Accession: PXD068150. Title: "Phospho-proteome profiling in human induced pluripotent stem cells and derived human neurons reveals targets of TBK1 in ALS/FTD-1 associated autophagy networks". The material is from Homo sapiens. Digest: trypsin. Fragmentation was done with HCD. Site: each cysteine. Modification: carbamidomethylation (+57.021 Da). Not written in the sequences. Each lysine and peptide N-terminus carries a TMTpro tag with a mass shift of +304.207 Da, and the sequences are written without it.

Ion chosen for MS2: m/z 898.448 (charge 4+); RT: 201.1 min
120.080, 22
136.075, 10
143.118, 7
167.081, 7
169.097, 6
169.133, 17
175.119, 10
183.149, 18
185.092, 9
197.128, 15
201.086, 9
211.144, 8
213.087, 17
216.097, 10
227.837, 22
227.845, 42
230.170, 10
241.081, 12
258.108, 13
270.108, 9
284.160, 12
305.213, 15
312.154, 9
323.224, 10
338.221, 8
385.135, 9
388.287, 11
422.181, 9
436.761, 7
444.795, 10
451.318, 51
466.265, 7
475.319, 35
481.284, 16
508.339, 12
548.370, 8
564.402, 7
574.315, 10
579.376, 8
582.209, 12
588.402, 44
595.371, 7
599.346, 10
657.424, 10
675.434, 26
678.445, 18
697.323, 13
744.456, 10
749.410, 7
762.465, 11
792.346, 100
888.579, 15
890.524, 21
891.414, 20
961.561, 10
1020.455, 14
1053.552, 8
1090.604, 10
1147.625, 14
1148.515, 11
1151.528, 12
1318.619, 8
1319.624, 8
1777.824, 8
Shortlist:
1) GILSSQAEGLAN[+0.9840]GPDVLETDGLQEVPLCSCR (prob. 0.90)
2) GILSSQAEGLANGPDVLETDGLQEVPLCSCR selected as M+1 (prob. 0.05)
Mods: deamidation on N12 | Elemental formula: C144[13C]7H249N39[15N]2O55S2 | Protein's organism: Homo sapiens | Precursor neutral mass: 3589.763 Da | Stretches of unproven order: G1-I2, L10-D20, G21-L22, P26-L27, S29-C30
Fragment annotation, assuming the first:
y1 +R: 175.119
y3 +SC: 422.181
y4 +C: 582.209
y6 +PL: 792.346
y7 +V: 891.414
y8 +E: 1020.455
y9 +Q: 1148.515
y11 +GL: 1318.619
b2 +GI: 475.319
b3 +L: 588.402
b4 +S: 675.434
b5 +S: 762.465
b6 +Q: 890.524
b7 +A: 961.561
b8 +E: 1090.604
b9 +G: 1147.625
b4-18: 657.424
b5-18: 744.456
internal-AEG: 258.108
internal-N[+0.9840]GP: 270.108
internal-PDV: 312.154
internal-N[+0.9840]GPD: 385.135
tag ion: 305.213
y11 isotope: 1319.624